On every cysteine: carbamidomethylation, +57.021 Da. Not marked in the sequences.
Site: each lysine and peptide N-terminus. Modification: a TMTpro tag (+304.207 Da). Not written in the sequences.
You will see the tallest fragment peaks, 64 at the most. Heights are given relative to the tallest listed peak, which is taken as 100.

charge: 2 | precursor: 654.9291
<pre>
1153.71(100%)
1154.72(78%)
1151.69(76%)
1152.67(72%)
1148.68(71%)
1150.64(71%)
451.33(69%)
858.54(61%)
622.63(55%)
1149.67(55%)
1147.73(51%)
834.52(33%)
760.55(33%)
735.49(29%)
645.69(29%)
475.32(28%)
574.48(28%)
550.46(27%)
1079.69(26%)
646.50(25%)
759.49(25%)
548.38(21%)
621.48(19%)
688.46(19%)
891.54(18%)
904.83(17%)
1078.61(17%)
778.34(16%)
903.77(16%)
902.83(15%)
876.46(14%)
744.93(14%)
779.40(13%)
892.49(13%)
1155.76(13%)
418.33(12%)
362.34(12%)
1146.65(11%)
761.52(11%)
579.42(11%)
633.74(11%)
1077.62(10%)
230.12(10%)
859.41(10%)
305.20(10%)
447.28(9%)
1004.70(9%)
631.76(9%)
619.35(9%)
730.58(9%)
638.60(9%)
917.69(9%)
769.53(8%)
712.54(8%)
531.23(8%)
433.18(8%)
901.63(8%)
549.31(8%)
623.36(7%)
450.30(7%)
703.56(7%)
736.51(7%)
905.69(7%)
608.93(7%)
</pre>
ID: GIVNAVK, near certain
PTMs: only the fixed ones | Error: +1.1 ppm | Backbone bonds with an ion: 6 of 6 | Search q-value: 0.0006 | Protein match: NADH dehydrogenase [ubiquinone] 1 alpha subcomplex subunit 9, mitochondrial (NDUFA9, Q16795) | Species: Homo sapiens | Order not fixed by the main ion series: none
Marked peaks: 451.33 y1; 858.54 b6; 834.52 y5; 735.49 y4; 475.32 b2; 574.48 b3; 550.46 y2; 759.49 b5; 621.48 y3; 688.46 b4; 362.34 b1; 859.41 b6 13C; 447.28 a2; 433.18 y1-18; 736.51 y4 13C

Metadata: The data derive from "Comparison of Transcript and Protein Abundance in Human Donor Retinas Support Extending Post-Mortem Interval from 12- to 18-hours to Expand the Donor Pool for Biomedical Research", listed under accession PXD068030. Source species: Homo sapiens. Retina punches were lysed in SDS/TEAB by bead beating and sonication, then S-Trap trypsin digested and TMTpro 16-plex labelled. The mixture was split into 20 online high-pH fractions, then run on low-pH 140-min RP LC on an Orbitrap Eclipse with SPS-MS3. enzyme=trypsin. Acquired on Orbitrap Eclipse with CID. Fragment m/z values are accurate only to about 0.5.